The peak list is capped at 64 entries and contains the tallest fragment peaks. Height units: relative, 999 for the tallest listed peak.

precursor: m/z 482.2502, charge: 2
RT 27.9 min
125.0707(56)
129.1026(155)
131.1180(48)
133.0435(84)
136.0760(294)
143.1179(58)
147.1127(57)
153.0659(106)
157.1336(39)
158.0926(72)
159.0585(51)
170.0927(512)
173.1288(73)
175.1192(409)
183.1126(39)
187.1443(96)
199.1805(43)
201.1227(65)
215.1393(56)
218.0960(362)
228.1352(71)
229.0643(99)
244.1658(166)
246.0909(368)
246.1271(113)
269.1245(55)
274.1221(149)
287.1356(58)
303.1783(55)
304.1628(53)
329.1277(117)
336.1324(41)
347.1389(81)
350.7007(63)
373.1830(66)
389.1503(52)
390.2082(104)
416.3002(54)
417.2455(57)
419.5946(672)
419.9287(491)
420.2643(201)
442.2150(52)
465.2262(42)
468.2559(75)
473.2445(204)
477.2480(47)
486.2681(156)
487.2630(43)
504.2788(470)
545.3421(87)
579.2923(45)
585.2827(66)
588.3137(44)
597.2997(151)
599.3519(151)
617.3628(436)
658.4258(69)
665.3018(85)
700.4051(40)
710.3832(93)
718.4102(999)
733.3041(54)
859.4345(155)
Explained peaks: 718.4102: y6 | 504.2788: y4 | 617.3628: y5 | 175.1192: y1 | 246.0909: b2 | 218.0960: a2 | 473.2445: precursor-H2O^2 | 486.2681: y4-H2O | 599.3519: y5-H2O | 329.1277: b3-H2O | 229.0643: b2-NH3 | 187.1443: int(TI-CO) | 347.1389: b3 | 173.1288: int(IS-CO) | 158.0926: y1-NH3 | 201.1227: int(IS) | 350.7007: y6-H2O^2 | 287.1356: y2-NH3 | 417.2455: y3 | 215.1393: int(TI) | 304.1628: y2 | 442.2150: b4-H2O | 700.4051: y6-H2O | 183.1126: int(IS-H2O)
Best candidate: NMTISIER [99%]
Matched intensity: 49% | Bonds covered: 6 of 7 | Residues the ladder does not order: N1-M2
Further peaks fit a co-eluting peptide: IC[Carbamidomethyl]LDC[Carbamidomethyl]ALESHPK, charge 3, m/z 481.56; its peaks: 147.1127: y1 | 244.1658: y2 | 274.1221: b2 | 468.2559: y4 | 597.2997: y5 | 710.3832: y6 | 733.3041: b6

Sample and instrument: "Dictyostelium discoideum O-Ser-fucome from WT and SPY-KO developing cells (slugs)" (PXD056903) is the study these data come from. The sample was obtained from Dictyostelium discoideum. Sample details: strain: AX3; genotype: wild type; treatment: immunoprecipitation with anti-O-Ser-fucose antibody; extract: anti-FOS immunoprecipitate. Peptides were produced with trypsin as the protease. Instrument: Q Exactive Plus, HCD.